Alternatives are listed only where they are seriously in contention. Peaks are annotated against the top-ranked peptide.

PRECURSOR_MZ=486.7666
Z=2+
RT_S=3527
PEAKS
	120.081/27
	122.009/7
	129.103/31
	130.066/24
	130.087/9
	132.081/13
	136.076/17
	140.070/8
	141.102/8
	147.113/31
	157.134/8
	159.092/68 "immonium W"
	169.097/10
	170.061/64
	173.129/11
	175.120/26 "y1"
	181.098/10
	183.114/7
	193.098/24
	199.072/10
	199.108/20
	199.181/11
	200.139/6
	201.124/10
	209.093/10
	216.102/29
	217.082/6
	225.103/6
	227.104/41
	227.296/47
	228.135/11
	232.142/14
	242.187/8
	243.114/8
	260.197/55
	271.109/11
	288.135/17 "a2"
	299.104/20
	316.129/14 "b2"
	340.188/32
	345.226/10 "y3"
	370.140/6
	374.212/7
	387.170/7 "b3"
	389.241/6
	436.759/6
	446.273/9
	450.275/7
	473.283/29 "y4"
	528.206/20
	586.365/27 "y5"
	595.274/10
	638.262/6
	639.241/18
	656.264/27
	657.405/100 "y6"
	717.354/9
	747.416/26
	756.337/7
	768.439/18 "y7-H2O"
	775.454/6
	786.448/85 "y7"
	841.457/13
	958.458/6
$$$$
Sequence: WEAIQAVR
P(correct): 0.99
Close rivals: none
Modified residues: none
Calculated mass: 971.5189 Da
Precursor error: -0.2 ppm
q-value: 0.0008
Order not fixed by the main ion series: A6-V7

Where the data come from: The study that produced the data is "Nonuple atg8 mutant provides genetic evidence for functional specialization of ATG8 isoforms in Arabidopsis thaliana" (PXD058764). The sample was obtained from Arabidopsis thaliana. Experimental condition: strain: Col-0; material: seedlings, 7-day-old; extract: streptavidin pull-down of biotinylated proteins, on-bead trypsin digest. Digestion protease: trypsin. These are HCD spectra acquired on Orbitrap Exploris 480.